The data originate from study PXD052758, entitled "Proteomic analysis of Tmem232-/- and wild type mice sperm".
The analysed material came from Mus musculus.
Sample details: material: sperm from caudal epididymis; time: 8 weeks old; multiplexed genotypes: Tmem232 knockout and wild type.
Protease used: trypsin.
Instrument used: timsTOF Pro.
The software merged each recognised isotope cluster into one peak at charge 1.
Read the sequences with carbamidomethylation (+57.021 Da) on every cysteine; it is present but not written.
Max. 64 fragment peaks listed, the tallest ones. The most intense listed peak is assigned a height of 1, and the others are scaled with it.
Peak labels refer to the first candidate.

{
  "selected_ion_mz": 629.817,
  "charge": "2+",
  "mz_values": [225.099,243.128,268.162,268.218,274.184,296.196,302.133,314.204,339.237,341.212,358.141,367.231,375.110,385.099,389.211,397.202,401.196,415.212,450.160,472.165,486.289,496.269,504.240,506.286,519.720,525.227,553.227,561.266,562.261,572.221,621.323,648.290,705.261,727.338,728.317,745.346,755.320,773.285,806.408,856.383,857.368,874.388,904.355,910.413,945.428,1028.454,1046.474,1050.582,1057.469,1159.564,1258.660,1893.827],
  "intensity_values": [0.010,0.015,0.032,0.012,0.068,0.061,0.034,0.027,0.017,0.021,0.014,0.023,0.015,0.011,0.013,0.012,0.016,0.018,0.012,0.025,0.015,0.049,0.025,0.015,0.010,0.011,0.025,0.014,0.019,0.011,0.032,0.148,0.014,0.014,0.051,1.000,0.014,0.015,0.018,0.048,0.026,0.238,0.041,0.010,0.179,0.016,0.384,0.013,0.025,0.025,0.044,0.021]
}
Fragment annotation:
- 274.184: y2 +VR
- 389.211: y3 +D
- 504.240: y4 +D
- 561.266: y5 +G
- 648.290: y6 +S
- 745.346: y7 +P
- 874.388: y8 +E
- 945.428: y9 +A
- 1046.474: y10 +T
- 1159.564: y11 +L
- 314.204: b3 +VLT
- 727.338: y7-H2O
- 728.317: y7-NH3
- 856.383: y8-H2O
- 857.368: y8-NH3
- 1028.454: y10-H2O
- 296.196: b3-H2O
- 367.231: b4-H2O
- 496.269: b5-H2O
- 302.133: int(TAE)
- 472.165: int(PSGDD)
Hits:
1. VLTAEPSGDDVR: 0.99
PTMs: none
Chemical formula: C52H87N15O21
Calculated mass: 1257.6201 Da
Share of listed intensity explained: 81%
Bond coverage: 10 of 11
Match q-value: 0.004
From protein: Collagen alpha-3(VI) chain (Col6a3, E9PWQ3)
Protein's organism: Mus musculus
Order not shown by the fragments: V11-R12